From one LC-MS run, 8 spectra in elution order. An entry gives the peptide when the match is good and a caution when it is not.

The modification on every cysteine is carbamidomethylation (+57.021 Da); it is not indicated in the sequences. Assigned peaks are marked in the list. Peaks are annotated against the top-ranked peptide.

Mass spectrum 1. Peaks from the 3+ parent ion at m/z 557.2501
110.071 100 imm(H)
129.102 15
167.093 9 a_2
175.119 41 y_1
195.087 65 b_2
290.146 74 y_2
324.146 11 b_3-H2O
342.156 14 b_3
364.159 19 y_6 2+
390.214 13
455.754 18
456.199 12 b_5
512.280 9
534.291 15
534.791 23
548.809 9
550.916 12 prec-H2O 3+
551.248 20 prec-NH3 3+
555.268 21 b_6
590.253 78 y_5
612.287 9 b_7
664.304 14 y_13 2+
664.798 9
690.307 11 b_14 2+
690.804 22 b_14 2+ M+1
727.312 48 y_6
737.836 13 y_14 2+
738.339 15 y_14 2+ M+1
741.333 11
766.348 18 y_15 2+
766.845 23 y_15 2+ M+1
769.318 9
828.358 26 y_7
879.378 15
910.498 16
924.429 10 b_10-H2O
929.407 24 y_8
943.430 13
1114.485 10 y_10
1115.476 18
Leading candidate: HGFGGVGQTTHGQDDR as its M+1 isotope
Certainty: possible
Not ruled out: HGFGGVGQ(deam)TTHGQDDR - unlikely
The 1 Da shift has two readings: isotope or deamidation.

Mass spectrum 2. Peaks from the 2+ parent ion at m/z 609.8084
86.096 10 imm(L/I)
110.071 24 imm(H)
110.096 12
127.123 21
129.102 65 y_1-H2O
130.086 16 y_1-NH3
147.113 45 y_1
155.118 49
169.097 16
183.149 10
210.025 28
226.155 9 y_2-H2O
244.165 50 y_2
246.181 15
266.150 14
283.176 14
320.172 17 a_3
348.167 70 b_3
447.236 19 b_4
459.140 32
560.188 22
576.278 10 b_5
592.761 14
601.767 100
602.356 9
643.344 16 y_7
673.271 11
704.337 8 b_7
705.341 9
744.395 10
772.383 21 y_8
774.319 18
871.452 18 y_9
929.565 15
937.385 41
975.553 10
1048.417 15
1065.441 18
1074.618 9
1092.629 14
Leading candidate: LN(-nh3)HVEGAAAEPK
Certainty: likely
Not ruled out: -

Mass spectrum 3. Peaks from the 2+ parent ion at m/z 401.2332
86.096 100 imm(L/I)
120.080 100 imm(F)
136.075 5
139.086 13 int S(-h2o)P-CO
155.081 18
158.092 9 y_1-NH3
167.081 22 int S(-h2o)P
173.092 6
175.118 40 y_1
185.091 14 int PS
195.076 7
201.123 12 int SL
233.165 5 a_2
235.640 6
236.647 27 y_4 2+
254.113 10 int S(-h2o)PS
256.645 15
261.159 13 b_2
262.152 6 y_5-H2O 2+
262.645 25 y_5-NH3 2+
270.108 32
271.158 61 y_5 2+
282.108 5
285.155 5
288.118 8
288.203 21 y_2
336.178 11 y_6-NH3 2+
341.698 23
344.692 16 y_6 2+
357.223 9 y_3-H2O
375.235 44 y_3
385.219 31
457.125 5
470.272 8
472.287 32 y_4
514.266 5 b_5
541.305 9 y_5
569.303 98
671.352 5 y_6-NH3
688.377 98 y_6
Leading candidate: LFS(-h2o)PSLR
Certainty: probable
Not ruled out: -
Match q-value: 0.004

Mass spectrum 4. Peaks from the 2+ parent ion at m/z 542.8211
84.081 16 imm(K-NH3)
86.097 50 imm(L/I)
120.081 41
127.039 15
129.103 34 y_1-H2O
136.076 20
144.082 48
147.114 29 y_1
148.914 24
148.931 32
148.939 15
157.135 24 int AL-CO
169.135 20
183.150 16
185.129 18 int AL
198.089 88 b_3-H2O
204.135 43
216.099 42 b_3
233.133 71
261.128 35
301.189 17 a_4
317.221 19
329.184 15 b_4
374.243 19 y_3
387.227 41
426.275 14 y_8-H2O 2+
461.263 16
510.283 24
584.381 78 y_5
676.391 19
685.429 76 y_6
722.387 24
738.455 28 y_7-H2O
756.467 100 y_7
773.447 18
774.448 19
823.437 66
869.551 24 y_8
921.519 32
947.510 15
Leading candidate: GSALATPINLK
Certainty: confident
Not ruled out: -
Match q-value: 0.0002 | Specificity: one end was not made by the enzyme

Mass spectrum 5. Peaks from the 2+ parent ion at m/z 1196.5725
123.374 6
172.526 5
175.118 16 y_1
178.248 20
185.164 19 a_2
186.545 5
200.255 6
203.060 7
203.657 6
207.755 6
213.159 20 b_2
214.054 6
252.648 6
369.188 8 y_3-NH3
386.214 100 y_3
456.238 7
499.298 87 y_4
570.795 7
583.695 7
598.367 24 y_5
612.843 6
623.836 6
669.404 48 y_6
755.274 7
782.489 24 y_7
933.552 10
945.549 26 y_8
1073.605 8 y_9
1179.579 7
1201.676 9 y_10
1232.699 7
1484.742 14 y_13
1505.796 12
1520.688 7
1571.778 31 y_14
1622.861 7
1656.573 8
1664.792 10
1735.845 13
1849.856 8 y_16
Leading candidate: IVASGDDYSD(-h2o)GEQQYLAVLPNR
Certainty: possible
Not ruled out: IVASGDDYSDGE(-h2o)QQYLAVLPNR - unlikely
Too few site-determining ions to place the modification firmly.

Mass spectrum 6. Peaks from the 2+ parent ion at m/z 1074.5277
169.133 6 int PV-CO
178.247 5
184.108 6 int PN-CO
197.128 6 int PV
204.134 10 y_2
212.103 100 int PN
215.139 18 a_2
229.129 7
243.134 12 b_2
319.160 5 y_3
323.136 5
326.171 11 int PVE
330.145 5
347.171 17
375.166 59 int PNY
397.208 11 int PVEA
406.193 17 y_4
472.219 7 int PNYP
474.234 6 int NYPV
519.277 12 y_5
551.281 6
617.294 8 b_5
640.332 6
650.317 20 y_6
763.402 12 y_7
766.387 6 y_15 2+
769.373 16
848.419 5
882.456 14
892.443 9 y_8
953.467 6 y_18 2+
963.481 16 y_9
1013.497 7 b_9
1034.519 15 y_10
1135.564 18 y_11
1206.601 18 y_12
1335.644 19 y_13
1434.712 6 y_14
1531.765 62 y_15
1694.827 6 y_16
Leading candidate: VE(me)PNYPVEATAAEIMLSDGK
Certainty: probable
Not ruled out: -
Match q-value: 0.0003

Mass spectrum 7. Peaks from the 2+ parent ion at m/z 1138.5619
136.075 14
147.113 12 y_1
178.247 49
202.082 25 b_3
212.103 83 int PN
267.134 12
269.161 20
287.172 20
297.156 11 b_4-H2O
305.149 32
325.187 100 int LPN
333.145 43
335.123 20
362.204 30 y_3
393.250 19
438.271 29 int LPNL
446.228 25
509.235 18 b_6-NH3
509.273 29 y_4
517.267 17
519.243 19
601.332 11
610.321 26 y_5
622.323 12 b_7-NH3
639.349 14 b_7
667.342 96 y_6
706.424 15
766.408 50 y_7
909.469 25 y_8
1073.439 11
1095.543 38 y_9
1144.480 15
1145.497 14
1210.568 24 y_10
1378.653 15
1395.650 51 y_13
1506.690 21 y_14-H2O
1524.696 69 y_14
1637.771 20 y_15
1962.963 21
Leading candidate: GGSLPNLIEGGADWE(me)VGTFNTK
Certainty: probable
Not ruled out: -
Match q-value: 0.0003

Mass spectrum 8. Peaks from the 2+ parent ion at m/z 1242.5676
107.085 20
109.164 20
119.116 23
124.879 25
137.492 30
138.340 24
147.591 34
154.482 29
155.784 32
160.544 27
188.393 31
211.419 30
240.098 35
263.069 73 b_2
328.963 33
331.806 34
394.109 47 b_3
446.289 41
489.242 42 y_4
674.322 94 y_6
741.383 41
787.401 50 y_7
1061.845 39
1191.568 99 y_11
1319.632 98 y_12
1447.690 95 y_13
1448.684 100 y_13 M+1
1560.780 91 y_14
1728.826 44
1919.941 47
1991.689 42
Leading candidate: DM(ox)MATMNLIQQGFAEINAAENR
Certainty: probable
Not ruled out: DMM(ox)ATMNLIQQGFAEINAAENR - unlikely
Too few site-determining ions to place the modification firmly.
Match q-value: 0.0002 | Specificity: one end was not made by the enzyme

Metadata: Sampled organism(s): Prevotella intermedia ATCC 25611 = DSM 20706. Sample conditions: strain: ATCC 25611. Digestion protease: trypsin. Which instrument? Orbitrap Fusion Lumos.